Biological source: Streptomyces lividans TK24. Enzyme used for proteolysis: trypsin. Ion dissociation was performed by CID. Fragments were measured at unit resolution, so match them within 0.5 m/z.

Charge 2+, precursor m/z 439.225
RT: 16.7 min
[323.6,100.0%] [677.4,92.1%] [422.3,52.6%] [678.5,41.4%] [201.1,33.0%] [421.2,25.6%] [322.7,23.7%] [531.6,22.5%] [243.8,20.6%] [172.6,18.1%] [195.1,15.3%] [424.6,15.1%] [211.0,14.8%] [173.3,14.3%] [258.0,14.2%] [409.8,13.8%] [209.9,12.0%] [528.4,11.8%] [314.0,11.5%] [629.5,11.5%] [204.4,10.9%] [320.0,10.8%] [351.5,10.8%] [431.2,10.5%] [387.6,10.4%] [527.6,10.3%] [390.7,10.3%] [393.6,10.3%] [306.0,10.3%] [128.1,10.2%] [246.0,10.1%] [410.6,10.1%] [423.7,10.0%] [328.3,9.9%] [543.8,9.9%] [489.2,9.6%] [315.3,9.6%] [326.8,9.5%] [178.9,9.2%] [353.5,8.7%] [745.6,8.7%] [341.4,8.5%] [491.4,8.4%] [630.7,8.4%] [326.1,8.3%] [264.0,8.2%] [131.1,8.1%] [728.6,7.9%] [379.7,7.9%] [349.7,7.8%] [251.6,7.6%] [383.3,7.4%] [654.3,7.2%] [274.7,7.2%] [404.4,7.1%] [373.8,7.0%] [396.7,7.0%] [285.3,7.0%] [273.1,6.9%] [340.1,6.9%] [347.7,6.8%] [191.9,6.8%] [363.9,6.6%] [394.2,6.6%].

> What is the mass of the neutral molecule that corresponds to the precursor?
(m/z − 1.00728) × 2 = 876.435 Da.

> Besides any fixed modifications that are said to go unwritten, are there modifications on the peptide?
None.

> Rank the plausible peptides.
VTWTADGK, probability 0.85

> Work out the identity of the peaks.
173.3: a2 | 201.1: b2 | 204.4: y2 | 491.4: y5 | 677.4: y6 | 678.5: y6+i